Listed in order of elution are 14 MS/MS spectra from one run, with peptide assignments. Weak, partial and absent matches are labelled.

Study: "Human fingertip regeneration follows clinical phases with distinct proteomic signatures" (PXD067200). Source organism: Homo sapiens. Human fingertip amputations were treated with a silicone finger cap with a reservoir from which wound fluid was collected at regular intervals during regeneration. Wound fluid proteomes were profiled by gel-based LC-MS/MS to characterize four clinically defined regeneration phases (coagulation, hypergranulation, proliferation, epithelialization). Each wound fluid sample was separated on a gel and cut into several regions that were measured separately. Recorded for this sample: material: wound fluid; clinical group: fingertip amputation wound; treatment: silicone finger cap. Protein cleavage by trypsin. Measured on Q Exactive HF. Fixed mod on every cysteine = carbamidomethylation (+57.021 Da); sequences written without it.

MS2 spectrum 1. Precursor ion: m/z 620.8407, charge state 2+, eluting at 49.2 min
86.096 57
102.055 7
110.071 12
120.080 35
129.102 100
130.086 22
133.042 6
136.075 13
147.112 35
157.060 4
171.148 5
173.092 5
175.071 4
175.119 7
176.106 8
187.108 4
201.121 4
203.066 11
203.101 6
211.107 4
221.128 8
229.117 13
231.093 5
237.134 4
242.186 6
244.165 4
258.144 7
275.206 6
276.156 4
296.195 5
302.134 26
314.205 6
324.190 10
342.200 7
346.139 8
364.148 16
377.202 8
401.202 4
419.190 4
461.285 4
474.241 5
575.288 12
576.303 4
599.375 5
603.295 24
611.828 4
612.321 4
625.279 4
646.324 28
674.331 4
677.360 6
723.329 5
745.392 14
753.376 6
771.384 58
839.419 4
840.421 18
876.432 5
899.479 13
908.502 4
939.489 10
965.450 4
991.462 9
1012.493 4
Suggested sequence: (+27.99)-VTIKPAPETEK
Assignment confidence: leaning, 80%
Competing matches: VT(+27.99)IKPAPETEK - doubtful, 5%
The fragments leave the site open.
From protein: Complement C3 (C3, P01024) | Precursor neutral mass: 1239.667 Da
Peak assignments, assuming the first: 86.096 -> imm L/I | 102.055 -> imm E | 129.102 -> y1-H2O | 130.086 -> y1-NH3 | 147.112 -> y1 | 201.121 -> a2 | 211.107 -> b2-H2O | 229.117 -> b2 | 258.144 -> y2-H2O | 276.156 -> y2 | 314.205 -> a3 | 324.190 -> b3-H2O | 342.200 -> b3 | 377.202 -> y3 | 603.295 -> y5 | 612.321 -> precursor-NH3++ | 625.279 -> PAPETE internal | 674.331 -> y6 | 753.376 -> y7-H2O | 771.384 -> y7 | 899.479 -> y8

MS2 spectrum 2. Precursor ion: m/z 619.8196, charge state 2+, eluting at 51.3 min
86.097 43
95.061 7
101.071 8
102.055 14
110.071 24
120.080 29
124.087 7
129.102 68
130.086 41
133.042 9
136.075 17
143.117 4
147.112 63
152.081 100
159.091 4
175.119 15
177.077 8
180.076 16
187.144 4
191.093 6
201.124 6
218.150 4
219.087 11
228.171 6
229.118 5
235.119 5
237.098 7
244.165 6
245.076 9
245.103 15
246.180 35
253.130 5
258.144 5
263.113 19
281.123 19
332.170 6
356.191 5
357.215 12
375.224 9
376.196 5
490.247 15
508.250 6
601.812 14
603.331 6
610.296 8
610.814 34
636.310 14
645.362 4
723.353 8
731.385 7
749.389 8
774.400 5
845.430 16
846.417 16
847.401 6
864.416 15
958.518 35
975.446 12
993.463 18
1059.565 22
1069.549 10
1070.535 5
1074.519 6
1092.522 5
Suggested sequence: (+42.01)-HTLNQIDEVK
Assignment confidence: fairly confident, 85%
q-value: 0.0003 | From protein: Alpha-2-HS-glycoprotein (AHSG, P02765) | Precursor neutral mass: 1237.625 Da
Peak assignments: 86.097 -> imm L/I | 101.071 -> imm Q | 102.055 -> imm E | 110.071 -> imm H | 129.102 -> y1-H2O | 130.086 -> y1-NH3 | 147.112 -> y1 | 152.081 -> a1 | 180.076 -> b1 | 201.124 -> ID-CO internal | 228.171 -> y2-H2O | 229.118 -> ID internal | 245.076 -> DE internal | 246.180 -> y2 | 253.130 -> a2 | 263.113 -> b2-H2O | 281.123 -> b2 | 356.191 -> LNQ internal | 357.215 -> y3-H2O | 375.224 -> y3 | 376.196 -> b3-H2O | 490.247 -> y4 | 508.250 -> b4 | 603.331 -> y5 | 610.814 -> precursor-H2O++ | 636.310 -> b5 | 731.385 -> y6 | 749.389 -> b6 | 845.430 -> y7 | 846.417 -> b7-H2O | 847.401 -> b7-NH3 | 864.416 -> b7 | 958.518 -> y8 | 975.446 -> b8-H2O | 993.463 -> b8 | 1059.565 -> y9 | 1074.519 -> b9-H2O | 1092.522 -> b9

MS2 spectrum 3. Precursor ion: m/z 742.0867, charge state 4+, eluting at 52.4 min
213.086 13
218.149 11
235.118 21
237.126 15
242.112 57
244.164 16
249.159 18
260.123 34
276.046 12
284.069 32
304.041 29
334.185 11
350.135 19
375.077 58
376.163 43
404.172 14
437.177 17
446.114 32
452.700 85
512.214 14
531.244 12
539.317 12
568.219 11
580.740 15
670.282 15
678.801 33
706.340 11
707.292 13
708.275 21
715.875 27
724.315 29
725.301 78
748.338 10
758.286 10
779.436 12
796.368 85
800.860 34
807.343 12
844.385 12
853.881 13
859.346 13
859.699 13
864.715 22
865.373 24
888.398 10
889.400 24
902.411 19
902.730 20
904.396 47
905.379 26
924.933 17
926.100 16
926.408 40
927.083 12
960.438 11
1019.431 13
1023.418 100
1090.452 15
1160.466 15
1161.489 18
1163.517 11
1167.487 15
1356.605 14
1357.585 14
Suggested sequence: TSALSAK(+42.01)SCESNSPFPVHPGTAECCTK
Assignment confidence: doubtful, 35%
Precursor neutral mass: 2964.318 Da
Peak assignments: 242.112 -> b3-H2O | 260.123 -> b3 | 334.185 -> PVH internal | 512.214 -> y9++ | 568.219 -> y4 | 580.740 -> y10++ | 670.282 -> y12-NH3++ | 678.801 -> y12++ | 800.860 -> y14++ | 844.385 -> y15++ | 853.881 -> b16++ | 902.730 -> y24+++ | 926.408 -> y25+++ | 1023.418 -> y9 | 1160.466 -> y10 | 1356.605 -> y12

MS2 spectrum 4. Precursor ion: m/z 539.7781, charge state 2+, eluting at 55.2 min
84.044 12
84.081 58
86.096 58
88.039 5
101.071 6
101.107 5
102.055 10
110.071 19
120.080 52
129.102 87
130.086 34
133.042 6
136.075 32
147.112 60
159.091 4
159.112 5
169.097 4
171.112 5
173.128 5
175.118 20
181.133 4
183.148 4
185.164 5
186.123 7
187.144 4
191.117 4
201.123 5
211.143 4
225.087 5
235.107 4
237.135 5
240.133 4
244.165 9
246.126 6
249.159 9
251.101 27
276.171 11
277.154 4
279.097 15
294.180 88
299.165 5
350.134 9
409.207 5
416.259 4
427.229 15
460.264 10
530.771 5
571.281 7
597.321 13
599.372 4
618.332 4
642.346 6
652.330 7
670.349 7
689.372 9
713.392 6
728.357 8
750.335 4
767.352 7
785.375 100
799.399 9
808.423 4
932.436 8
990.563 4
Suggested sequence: (+42.01)-RLDGSVDFK
Assignment confidence: leaning, 80%
Precursor neutral mass: 1077.542 Da
Peak assignments: 84.081 -> imm K-NH3 | 86.096 -> imm L/I | 88.039 -> imm D | 101.107 -> imm K | 120.080 -> imm F | 129.102 -> y1-H2O | 130.086 -> y1-NH3 | 147.112 -> y1 | 246.126 -> y4-NH3++ | 276.171 -> y2-H2O | 277.154 -> y2-NH3 | 294.180 -> y2 | 409.207 -> y3 | 427.229 -> b3 | 530.771 -> precursor-H2O++ | 571.281 -> b5 | 652.330 -> y6 | 670.349 -> b6 | 767.352 -> y7 | 785.375 -> b7 | 932.436 -> b8

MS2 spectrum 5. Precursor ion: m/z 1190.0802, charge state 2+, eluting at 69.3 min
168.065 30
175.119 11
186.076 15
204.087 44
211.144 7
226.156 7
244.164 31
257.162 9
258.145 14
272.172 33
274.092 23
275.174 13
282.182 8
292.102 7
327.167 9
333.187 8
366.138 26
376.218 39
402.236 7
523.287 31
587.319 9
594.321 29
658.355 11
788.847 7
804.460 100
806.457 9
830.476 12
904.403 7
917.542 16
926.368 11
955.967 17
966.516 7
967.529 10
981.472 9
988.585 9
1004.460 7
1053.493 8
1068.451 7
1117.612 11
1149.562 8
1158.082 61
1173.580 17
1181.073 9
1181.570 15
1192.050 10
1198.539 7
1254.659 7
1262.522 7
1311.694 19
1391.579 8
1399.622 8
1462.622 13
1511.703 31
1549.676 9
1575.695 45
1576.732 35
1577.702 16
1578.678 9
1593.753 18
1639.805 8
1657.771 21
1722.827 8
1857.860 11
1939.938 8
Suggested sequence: (+26.02)-KGDTFSCM(+15.99)VGHEALPLAFTQK
Assignment confidence: tentative, 60%
Precursor neutral mass: 2378.146 Da
Peak assignments: 257.162 -> y2-H2O | 258.145 -> y2-NH3 | 275.174 -> y2 | 282.182 -> ALP internal | 327.167 -> b3 | 376.218 -> y3 | 523.287 -> y4 | 594.321 -> y5 | 658.355 -> PLAFTQ internal | 804.460 -> y7 | 917.542 -> y8 | 988.585 -> y9 | 1068.451 -> b9 | 1117.612 -> y10 | 1158.082 -> precursor-CH4SO++ | 1181.073 -> precursor-H2O++ | 1181.570 -> precursor-NH3++ | 1254.659 -> y11 | 1262.522 -> b11 | 1311.694 -> y12 | 1391.579 -> b12 | 1462.622 -> b13 | 1575.695 -> b14 | 1939.938 -> b18-CH4SO

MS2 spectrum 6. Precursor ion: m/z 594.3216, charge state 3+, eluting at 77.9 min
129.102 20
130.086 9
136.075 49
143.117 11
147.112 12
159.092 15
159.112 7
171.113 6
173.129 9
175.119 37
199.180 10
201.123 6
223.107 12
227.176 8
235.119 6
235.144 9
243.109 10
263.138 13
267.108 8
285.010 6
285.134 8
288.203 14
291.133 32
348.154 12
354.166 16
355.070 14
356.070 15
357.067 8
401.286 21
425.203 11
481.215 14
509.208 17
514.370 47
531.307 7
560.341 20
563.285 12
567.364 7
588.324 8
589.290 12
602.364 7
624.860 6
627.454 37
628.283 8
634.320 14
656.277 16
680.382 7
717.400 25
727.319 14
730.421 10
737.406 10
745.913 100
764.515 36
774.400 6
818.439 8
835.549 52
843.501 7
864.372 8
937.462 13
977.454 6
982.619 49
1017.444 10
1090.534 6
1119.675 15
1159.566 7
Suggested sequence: (+27.99)-YVGGQEHFAHLLILR
Assignment confidence: fairly confident, 85%
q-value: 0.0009 | From protein: Alpha-1-acid glycoprotein 1 (ORM1, P02763) | Precursor neutral mass: 1779.943 Da
Peak assignments: 136.075 -> imm Y | 175.119 -> y1 | 199.180 -> LL-CO internal | 227.176 -> LL internal | 243.109 -> GGQ internal | 263.138 -> a2 | 267.108 -> EH internal | 285.134 -> HF internal | 288.203 -> y2 | 291.133 -> b2 | 348.154 -> b3 | 401.286 -> y3 | 514.370 -> y4 | 560.341 -> y9++ | 624.860 -> y10++ | 627.454 -> y5 | 680.382 -> y11-NH3++ | 717.400 -> y12++ | 737.406 -> y13-NH3++ | 745.913 -> y13++ | 764.515 -> y6 | 835.549 -> y7 | 982.619 -> y8 | 1017.444 -> b9 | 1119.675 -> y9

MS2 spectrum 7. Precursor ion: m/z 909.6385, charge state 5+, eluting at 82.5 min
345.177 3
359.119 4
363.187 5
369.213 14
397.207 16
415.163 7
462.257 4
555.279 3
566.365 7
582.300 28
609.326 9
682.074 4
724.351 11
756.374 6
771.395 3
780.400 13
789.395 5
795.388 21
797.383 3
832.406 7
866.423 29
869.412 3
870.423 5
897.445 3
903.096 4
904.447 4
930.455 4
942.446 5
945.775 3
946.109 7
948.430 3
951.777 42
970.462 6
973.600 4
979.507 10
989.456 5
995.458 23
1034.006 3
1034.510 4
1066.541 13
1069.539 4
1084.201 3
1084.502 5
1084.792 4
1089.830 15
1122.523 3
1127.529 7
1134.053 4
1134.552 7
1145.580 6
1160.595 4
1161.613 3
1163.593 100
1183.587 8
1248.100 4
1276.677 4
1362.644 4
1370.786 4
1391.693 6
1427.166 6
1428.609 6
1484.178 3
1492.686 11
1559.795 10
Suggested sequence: LKECCEKPLLEK(+42.05)SHCIAEVENDEMPADLPSLAADFVESK
Assignment confidence: doubtful, 20%
Competing matches: LK(+42.05)ECCEKPLLEKSHCIAEVENDEMPADLPSLAADFVESK - doubtful, 5%; LKECCEK(+42.05)PLLEKSHCIAEVENDEMPADLPSLAADFVESK - doubtful, 5%
The fragments leave the site open.
Precursor neutral mass: 4543.156 Da
Peak assignments, assuming the first: 345.177 -> y3-H2O | 359.119 -> END internal | 363.187 -> y3 | 369.213 -> PSLA internal | 397.207 -> PADL internal | 415.163 -> MPAD internal | 462.257 -> y4 | 555.279 -> PSLAAD internal | 582.300 -> y11++ | 609.326 -> y5 | 724.351 -> y6 | 771.395 -> y15-H2O++ | 780.400 -> y15++ | 795.388 -> y7 | 866.423 -> y8 | 948.430 -> b7 | 979.507 -> y9 | 1066.541 -> y10 | 1134.552 -> b18++ | 1145.580 -> y11-H2O | 1163.593 -> y11 | 1276.677 -> y12 | 1391.693 -> y13 | 1484.178 -> b24-H2O++ | 1559.795 -> y15

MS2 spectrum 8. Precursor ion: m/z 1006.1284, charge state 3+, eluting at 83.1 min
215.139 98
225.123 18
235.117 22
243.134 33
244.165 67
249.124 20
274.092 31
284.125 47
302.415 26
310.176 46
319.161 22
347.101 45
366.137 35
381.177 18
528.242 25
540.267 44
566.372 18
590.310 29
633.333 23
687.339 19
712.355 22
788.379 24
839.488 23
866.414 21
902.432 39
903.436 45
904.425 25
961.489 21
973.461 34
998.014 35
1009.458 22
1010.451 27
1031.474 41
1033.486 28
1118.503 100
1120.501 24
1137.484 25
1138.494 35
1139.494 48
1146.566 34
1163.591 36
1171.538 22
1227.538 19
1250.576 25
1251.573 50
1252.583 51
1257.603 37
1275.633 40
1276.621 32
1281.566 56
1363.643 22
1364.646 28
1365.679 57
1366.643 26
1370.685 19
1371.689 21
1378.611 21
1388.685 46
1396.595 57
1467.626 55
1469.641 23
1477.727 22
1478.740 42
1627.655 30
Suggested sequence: ELSSFIDK(+42.05)GQELCADYSENTFTEYK
Assignment confidence: leaning, 75%
Precursor neutral mass: 3015.363 Da
Peak assignments: 215.139 -> a2 | 225.123 -> b2-H2O | 243.134 -> b2 | 310.176 -> y2 | 347.101 -> CAD internal | 540.267 -> y4 | 687.339 -> y5 | 788.379 -> y6 | 902.432 -> y7 | 903.436 -> y7 iso1 | 1031.474 -> y8 | 1118.503 -> y9 | 1281.566 -> y10 | 1378.611 -> y23-H2O++ | 1396.595 -> y11 | 1467.626 -> y12 | 1627.655 -> y13

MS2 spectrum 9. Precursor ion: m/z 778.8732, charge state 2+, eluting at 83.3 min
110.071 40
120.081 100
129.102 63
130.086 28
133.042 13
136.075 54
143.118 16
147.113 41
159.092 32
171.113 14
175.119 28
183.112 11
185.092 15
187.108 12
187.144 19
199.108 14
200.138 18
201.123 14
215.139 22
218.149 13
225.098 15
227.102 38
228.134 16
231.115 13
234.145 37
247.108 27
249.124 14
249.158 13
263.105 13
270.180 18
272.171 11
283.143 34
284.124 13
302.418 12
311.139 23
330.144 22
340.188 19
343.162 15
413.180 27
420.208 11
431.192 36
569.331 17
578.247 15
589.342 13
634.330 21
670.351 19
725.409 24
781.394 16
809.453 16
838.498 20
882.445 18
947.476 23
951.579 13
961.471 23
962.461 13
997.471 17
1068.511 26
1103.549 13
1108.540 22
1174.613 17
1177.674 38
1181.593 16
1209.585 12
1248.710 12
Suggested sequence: (+27.99)-FATTFYQHLADSK
Assignment confidence: fairly confident, 90%
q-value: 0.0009 | From protein: Antithrombin-III (SERPINC1, P01008) | Precursor neutral mass: 1555.732 Da
Peak assignments: 110.071 -> imm H | 120.081 -> imm F | 129.102 -> y1-H2O | 130.086 -> y1-NH3 | 136.075 -> imm Y | 147.113 -> y1 | 234.145 -> y2 | 247.108 -> b2 | 330.144 -> b3-H2O | 420.208 -> y4 | 431.192 -> b4-H2O | 670.351 -> y6 | 961.471 -> y8 | 1108.540 -> y9 | 1209.585 -> y10

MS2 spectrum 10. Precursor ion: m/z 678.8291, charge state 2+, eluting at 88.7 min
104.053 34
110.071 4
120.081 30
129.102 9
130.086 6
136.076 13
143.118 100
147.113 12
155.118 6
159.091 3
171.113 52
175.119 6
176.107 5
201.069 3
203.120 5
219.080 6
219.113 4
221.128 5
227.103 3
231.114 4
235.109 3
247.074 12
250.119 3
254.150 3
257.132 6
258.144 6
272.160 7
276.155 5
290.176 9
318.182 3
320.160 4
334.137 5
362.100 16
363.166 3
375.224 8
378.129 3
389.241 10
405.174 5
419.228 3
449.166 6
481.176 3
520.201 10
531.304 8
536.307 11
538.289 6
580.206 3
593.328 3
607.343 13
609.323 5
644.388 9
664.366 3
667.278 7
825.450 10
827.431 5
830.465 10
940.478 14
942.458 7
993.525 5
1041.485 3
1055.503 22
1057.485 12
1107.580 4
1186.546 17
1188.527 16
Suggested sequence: unidentified
Precursor neutral mass: 1355.644 Da

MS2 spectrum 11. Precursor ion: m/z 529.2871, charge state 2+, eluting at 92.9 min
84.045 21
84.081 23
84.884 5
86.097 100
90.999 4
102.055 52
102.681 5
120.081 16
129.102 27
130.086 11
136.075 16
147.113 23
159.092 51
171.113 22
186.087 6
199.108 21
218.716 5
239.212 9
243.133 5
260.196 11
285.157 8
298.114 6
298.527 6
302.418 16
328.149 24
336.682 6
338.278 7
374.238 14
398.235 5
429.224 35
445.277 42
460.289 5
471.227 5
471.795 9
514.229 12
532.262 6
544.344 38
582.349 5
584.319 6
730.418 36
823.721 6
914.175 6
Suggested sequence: (+27.99)-GLEWVANIK
Assignment confidence: fairly confident, 85%
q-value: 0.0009 | From protein: Immunoglobulin heavy variable 3-7 (IGHV3-7, P01780) | Precursor neutral mass: 1056.560 Da
Peak assignments: 84.045 -> imm E-H2O | 84.081 -> imm K-NH3 | 86.097 -> imm L/I | 102.055 -> imm E | 129.102 -> y1-H2O | 130.086 -> y1-NH3 | 147.113 -> y1 | 159.092 -> imm W | 171.113 -> a2 | 186.087 -> AN internal | 199.108 -> b2 | 243.133 -> LE internal | 260.196 -> y2 | 285.157 -> VAN internal | 328.149 -> b3 | 374.238 -> y3 | 445.277 -> y4 | 514.229 -> b4 | 544.344 -> y5 | 730.418 -> y6

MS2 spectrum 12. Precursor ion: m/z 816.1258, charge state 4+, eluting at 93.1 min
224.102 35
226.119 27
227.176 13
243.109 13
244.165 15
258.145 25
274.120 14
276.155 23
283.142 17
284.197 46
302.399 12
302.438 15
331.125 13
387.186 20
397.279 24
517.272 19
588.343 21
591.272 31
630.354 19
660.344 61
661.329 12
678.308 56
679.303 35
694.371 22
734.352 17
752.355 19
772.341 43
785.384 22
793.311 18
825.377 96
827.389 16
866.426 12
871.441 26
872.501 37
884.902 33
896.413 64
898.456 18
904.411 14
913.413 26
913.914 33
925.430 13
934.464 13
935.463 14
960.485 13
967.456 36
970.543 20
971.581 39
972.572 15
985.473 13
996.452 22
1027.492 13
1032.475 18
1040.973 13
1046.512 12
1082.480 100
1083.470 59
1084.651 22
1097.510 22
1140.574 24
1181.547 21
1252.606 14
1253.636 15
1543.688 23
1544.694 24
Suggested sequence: (+42.01)-DGWHSWPIAHQWPQGPSAVDAAFSWEEK
Assignment confidence: doubtful, 35%
Precursor neutral mass: 3260.474 Da
Peak assignments: 226.119 -> PQ internal | 258.145 -> y2-H2O | 274.120 -> SW internal | 276.155 -> y2 | 283.142 -> PQG internal | 387.186 -> y3-H2O | 591.272 -> y4 | 678.308 -> y5 | 679.303 -> b11++ | 772.341 -> b12++ | 785.384 -> y21+++ | 793.311 -> b6-H2O | 825.377 -> y6 | 884.902 -> b14++ | 896.413 -> y7 | 904.411 -> b15-H2O++ | 913.413 -> b15++ | 913.914 -> b15++ iso1 | 967.456 -> y8 | 996.452 -> b17-H2O++ | 1040.973 -> b18++ | 1082.480 -> y9 | 1181.547 -> y10 | 1543.688 -> b12 | 1544.694 -> b12 iso1

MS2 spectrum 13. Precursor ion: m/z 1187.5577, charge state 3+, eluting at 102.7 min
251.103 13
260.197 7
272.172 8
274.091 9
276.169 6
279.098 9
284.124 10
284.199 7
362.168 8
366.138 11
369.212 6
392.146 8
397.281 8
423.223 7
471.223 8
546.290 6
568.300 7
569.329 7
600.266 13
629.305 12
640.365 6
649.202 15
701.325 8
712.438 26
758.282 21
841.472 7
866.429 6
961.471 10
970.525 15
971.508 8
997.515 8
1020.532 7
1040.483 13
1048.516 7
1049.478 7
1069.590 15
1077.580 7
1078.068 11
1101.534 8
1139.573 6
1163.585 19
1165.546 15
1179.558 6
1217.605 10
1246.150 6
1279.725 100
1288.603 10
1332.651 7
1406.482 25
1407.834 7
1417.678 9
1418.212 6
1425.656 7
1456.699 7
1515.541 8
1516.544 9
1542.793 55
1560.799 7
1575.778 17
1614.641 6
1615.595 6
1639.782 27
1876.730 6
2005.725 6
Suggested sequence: CCAAADPHECYAKVFD(-18.01)EFKPLVEEPQNLIK
Assignment confidence: doubtful, 30%
Competing matches: CCAAADPHECYAKVFDE(-18.01)FKPLVEEPQNLIK - doubtful, 5%
The fragments leave the site open.
Precursor neutral mass: 3559.651 Da
Peak assignments, assuming the first: 260.197 -> y2 | 284.124 -> ADP internal | 568.300 -> PLVEE internal | 640.365 -> y11++ | 649.202 -> b6 | 712.438 -> y6 | 841.472 -> y7 | 970.525 -> y8 | 1069.590 -> y9 | 1279.725 -> y11 | 1406.482 -> b12 | 1407.834 -> y12

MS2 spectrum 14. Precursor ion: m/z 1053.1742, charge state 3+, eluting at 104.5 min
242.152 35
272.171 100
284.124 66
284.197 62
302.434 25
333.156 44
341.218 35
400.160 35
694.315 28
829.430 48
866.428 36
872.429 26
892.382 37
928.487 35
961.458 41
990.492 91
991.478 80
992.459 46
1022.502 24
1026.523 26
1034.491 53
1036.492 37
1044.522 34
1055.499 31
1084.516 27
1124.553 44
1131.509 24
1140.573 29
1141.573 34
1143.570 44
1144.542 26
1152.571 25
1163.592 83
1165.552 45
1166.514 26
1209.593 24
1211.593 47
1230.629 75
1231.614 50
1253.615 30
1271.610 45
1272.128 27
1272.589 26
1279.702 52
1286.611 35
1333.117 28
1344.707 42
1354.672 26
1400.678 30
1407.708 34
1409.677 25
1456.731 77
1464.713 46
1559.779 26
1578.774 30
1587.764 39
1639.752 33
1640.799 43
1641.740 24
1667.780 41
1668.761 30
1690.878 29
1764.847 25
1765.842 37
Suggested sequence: DFHSEYIVSASNFTSQLSSQVEQFLHR isolated at M+1
Assignment confidence: doubtful, 30%
Competing matches: DFHSEYIVSASNFTSQLSSQ(+0.98)VEQFLHR - doubtful, 10%; DFHSEYIVSASNFTSQ(+0.98)LSSQVEQFLHR - doubtful, 10%
Precursor neutral mass: 3156.501 Da (M+1 peak)
Peak assignments, assuming the first: 400.160 -> b3 | 829.430 -> y6 | 892.382 -> b7 | 928.487 -> y7 | 1124.553 -> y20-NH3++ | 1131.509 -> b10-H2O | 1143.570 -> y9 | 1230.629 -> y10